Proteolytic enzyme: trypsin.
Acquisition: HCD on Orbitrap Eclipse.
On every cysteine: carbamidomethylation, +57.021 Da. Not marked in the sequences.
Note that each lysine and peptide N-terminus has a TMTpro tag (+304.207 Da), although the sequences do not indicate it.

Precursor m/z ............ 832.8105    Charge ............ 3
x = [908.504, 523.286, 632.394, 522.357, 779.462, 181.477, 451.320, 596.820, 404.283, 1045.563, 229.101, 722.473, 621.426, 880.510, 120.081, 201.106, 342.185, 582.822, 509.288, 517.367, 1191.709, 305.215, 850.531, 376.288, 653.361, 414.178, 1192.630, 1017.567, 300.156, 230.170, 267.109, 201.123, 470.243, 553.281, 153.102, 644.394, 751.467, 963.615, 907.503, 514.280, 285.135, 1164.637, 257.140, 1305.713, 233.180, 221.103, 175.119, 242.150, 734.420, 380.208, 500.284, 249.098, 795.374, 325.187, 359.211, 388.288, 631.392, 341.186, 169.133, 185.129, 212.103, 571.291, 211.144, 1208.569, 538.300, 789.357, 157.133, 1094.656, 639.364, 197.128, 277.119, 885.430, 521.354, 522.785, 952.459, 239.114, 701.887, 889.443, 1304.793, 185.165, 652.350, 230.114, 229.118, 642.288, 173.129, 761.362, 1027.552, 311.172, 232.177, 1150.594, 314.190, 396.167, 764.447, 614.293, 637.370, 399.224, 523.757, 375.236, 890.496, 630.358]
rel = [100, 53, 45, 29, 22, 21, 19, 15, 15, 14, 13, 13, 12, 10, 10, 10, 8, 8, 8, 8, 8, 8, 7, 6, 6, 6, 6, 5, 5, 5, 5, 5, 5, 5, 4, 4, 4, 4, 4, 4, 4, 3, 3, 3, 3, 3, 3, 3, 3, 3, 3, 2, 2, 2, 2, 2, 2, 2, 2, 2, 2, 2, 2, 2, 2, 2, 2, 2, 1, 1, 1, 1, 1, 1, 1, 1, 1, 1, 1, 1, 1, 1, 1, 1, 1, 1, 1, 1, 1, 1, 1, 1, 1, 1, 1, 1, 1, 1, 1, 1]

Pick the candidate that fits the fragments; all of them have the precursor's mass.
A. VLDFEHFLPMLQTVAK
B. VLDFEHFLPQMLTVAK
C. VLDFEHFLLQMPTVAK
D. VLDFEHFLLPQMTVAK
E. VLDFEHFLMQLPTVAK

A. Matched b and y ions by option: 21 for A, 19 for B, 17 for C, 17 for D and 17 for E.

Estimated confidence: 0.99
Annotated peaks:
m/z 908.504: b5
m/z 523.286: b6^2
m/z 632.394: b3
m/z 522.357: y2
m/z 779.462: b4
m/z 451.320: y1
m/z 596.820: b7^2
m/z 404.283: b1
m/z 1045.563: b6
m/z 229.101: internal-PM
m/z 722.473: y4
m/z 621.426: y3
m/z 880.510: a5
m/z 120.081: Imm-F
m/z 201.106: internal-PM-CO
m/z 342.185: internal-LPM
m/z 517.367: b2
m/z 1191.709: y8
m/z 305.215: tag ion
m/z 850.531: y5
m/z 376.288: a1
m/z 653.361: b8^2
m/z 414.178: internal-FEH
m/z 1192.630: b7
m/z 1017.567: a6
m/z 267.109: internal-EH
m/z 201.123: internal-TV
m/z 470.243: internal-PMLQ
m/z 751.467: a4
m/z 963.615: y6
m/z 514.280: b6-H2O^2
m/z 285.135: internal-HF
m/z 1164.637: a7
m/z 257.140: internal-HF-CO
m/z 1305.713: b8
m/z 242.150: internal-LQ
m/z 249.098: internal-EH-H2O
m/z 212.103: internal-QT-H2O
m/z 571.291: internal-PMLQT
m/z 211.144: internal-LP
m/z 1094.656: y7
m/z 277.119: internal-FE
m/z 239.114: internal-EH-CO
m/z 701.887: b9^2
m/z 1304.793: y9
m/z 230.114: internal-QT
m/z 229.118: internal-LD
m/z 173.129: internal-TV-CO
m/z 1027.552: b6-H2O
m/z 396.167: internal-FEH-H2O
m/z 890.496: b5-H2O